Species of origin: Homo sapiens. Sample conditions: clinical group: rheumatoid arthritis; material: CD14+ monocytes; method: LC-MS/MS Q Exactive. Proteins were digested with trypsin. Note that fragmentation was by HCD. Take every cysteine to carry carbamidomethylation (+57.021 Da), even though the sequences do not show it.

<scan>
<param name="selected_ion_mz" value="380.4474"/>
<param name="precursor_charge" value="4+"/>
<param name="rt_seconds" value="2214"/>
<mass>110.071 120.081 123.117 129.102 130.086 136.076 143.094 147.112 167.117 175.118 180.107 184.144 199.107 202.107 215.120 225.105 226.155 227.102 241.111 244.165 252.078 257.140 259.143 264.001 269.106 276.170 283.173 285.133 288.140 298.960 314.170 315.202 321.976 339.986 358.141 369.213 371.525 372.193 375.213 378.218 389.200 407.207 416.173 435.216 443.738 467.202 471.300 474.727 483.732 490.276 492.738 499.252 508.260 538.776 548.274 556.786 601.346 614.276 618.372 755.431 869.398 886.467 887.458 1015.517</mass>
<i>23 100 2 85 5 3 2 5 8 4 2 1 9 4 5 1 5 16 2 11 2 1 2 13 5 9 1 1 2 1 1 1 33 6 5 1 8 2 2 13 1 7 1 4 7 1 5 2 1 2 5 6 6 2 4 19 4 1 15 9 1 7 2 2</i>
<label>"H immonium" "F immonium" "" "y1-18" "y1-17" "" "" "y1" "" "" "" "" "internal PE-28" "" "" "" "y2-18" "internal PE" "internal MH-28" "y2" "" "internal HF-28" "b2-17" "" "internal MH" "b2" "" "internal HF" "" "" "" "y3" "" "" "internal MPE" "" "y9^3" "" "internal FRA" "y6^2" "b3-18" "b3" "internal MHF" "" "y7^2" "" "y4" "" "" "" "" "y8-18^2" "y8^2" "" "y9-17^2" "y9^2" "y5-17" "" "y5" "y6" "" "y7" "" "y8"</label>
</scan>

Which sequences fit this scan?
{"FKMPEMHFRAPK": "99%"}

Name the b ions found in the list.
b2 and b3.

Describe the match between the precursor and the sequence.
Compared with the calculated m/z (380.4482), the error amounts to -2.0 ppm.

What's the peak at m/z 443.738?
The peak at m/z 443.738 is the ion y7^2, which here means the last 7 residues (MHFRAPK), charge 2+.